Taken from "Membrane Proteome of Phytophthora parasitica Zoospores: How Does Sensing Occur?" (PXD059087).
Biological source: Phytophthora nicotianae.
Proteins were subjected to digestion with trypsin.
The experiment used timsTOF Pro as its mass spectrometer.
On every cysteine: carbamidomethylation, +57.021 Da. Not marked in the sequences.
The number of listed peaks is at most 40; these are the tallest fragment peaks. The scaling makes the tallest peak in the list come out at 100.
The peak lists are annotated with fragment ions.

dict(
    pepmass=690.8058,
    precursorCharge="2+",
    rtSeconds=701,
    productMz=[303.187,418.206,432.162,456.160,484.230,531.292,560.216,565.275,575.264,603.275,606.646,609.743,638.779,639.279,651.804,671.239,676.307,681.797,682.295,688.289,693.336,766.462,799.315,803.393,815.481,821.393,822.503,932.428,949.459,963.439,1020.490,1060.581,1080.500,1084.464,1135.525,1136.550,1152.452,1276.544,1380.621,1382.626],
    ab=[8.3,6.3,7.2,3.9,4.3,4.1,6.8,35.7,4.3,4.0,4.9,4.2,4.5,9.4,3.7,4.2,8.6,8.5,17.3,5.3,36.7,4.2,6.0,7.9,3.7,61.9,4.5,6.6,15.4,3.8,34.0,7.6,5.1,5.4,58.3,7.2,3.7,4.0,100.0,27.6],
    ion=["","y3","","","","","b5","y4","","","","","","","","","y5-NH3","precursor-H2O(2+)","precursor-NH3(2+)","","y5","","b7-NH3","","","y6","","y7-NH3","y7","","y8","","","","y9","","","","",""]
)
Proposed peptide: NMDAQQQFDQR
Posterior probability: 99%
Molecular formula: C55H85N19O21S
Calculated mass: 1379.5888 Da
Explained intensity: 54%
Precursor neutral mass: 1379.597 Da
Residues the ladder does not order: N1-M2, D9-R11